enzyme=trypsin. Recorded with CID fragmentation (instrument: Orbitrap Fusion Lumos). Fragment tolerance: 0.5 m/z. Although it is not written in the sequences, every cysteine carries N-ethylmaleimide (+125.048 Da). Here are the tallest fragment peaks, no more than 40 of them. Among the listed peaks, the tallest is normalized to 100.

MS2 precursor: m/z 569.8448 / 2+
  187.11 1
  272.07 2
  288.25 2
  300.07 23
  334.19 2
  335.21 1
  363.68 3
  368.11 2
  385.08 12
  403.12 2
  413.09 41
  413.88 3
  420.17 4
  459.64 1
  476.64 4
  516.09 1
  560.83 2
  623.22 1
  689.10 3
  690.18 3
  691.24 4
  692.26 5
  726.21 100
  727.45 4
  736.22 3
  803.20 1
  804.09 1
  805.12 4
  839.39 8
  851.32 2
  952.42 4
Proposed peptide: GEIIPIIDIR - 0.99
Chemical formula: C52H91N13O15; Calculated mass: 1137.6758 Da; Precursor error: -0.6 ppm; Intensity explained: 86%; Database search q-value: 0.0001; Observed mass: 1137.675 Da
Annotated peaks:
y6: 726.21
b4: 413.09
b3: 300.07
a4 or y3-H2O: 385.08
y7: 839.39
y7(2+): 420.17
y8(2+): 476.64
y8: 952.42
b7: 736.22
y6(2+): 363.68
b8: 851.32
y3: 403.12
precursor-H2O(2+): 560.83
a3: 272.07
y2: 288.25
b6: 623.22
y4: 516.09